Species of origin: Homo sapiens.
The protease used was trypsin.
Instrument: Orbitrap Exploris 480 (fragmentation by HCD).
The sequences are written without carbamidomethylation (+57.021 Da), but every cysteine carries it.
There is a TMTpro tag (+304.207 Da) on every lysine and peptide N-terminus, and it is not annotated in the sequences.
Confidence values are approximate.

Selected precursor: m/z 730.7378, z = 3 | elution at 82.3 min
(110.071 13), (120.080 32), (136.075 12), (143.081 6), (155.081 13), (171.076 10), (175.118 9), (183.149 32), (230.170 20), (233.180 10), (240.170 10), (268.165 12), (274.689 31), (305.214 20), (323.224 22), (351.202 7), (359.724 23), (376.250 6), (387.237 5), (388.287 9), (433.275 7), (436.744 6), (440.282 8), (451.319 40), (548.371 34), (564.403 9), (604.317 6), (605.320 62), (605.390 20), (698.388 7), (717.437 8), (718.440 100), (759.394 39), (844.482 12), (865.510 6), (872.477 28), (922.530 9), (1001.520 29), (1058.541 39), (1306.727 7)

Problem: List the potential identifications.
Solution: QGDPGIEGPIGFP[Oxidation]GPK
Estimated probability: 0.90

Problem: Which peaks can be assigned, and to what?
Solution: immonium F = 120.080; int(P[Oxidation]G-CO) = 143.081; int(PG) = 155.081; int(P[Oxidation]G) = 171.076; int(PGI) = 268.165; y2^2 = 274.689; tag ion = 305.214; y4^2 = 359.724; b1 = 433.275; y1 = 451.319; y2 = 548.371; b3 = 605.320; y3 = 605.390; y4 = 718.440; b5 = 759.394; a6 = 844.482; y5 = 865.510; b6 = 872.477; y6 = 922.530; b7 = 1001.520; b8 = 1058.541

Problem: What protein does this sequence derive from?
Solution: Collagen alpha-2(VI) chain (COL6A2, P12110), residues 285 to 300.

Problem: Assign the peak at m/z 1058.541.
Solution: The peak at m/z 1058.541 comes from b8, that is, the first 8 residues (QGDPGIEG), charge 1+.